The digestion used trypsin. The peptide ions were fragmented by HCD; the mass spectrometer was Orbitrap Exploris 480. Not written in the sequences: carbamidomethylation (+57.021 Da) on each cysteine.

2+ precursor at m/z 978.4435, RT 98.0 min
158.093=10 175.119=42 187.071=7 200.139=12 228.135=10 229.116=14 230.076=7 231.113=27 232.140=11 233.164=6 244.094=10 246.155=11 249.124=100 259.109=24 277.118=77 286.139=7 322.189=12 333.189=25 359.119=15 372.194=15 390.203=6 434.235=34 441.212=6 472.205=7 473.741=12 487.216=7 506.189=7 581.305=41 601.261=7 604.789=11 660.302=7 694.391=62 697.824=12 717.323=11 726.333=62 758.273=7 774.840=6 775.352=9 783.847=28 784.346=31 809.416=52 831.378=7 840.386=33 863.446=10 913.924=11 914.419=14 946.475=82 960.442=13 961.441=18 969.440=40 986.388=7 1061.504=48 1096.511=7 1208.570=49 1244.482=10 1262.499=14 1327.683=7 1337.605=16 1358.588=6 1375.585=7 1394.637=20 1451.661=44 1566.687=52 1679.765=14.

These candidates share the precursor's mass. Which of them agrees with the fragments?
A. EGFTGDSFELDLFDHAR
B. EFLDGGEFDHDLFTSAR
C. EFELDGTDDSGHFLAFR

B, peptide EFLDGGEFDHDLFTSAR.

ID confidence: 99%
Ion assignments:
249.124,a2+
946.475,y8+
277.118,b2+
726.333,y13++
694.391,y6+
809.416,y7+
1566.687,y14+
1208.570,y10+
1061.504,y9+
1451.661,y13+
175.119,y1+
581.305,y5+
969.440,p-H2O++
434.235,y4+
840.386,y15++
784.346,y14++ 13C
783.847,y14++
333.189,y3+
259.109,b2-H2O+
1394.637,y12+
1337.605,y11+
359.119,DGGE internal
372.194,b3-H2O+
1262.499,b11+
1679.765,y15+
914.419,y16++ 13C
473.741,y8++
697.824,y12++
604.789,y10++
246.155,y2+
717.323,y13-H2O++
913.924,y16++
244.094,GGE internal
1244.482,b11-H2O+
158.093,y1-NH3+
286.139,LDG internal
487.216,b4-H2O+
831.378,y15-H2O++
230.076,DGG internal
601.261,b6-H2O+
1375.585,b12+
187.071,GE internal
660.302,y11-H2O++
774.840,y14-H2O++
390.203,b3+